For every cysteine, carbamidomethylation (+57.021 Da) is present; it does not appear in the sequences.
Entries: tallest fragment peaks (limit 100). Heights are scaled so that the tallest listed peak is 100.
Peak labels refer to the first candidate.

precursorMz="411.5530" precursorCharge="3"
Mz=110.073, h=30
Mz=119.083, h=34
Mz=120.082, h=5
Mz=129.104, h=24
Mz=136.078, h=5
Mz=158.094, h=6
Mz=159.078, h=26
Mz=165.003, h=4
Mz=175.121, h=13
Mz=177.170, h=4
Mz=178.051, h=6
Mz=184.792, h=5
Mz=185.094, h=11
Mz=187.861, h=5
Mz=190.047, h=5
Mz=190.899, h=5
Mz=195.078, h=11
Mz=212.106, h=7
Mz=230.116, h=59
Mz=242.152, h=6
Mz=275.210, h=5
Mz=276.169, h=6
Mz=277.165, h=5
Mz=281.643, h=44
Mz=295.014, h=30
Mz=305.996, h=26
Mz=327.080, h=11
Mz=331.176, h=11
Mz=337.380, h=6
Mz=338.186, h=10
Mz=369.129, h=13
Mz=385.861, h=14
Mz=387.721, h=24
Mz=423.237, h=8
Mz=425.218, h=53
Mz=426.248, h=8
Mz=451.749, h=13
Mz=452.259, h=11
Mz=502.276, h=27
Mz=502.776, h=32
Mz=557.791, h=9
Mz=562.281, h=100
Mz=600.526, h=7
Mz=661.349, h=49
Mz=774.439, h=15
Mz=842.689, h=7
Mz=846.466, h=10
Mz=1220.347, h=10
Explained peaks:
y4 562.28
b2 230.12
y3 425.22
y5 661.35
y4²⁺ 281.64
y9²⁺ isotope 502.78
immonium H 110.07
y9²⁺ 502.28
int(TG) 159.08
y6²⁺ 387.72
y6 774.44
y1 175.12
y8²⁺ 451.75
y5²⁺ 331.18
y2 338.19
y10-NH3²⁺ 557.79
y7²⁺ 423.24
b2-H2O 212.11
int(GAL) 242.15
y1-NH3 158.09
immonium Y 136.08
Top candidate: TQTGALVHSYR
Certainty: firm
Competing matches: nothing close
Formula: C53H85N17O17 | Calculated mass: 1231.6309 Da | Precursor error: +5.1 ppm | Explained intensity: 66% | Backbone bonds with an ion: 9 of 10 | From protein: F-box-like/WD repeat-containing protein TBL1XR1 (TBL1XR1, Q9BZK7) | Taxon: Homo sapiens | Precursor neutral mass: 1231.637 Da | Order taken from the database: T1-Q2

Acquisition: Biological source: Homo sapiens. Method used for fragmentation: HCD.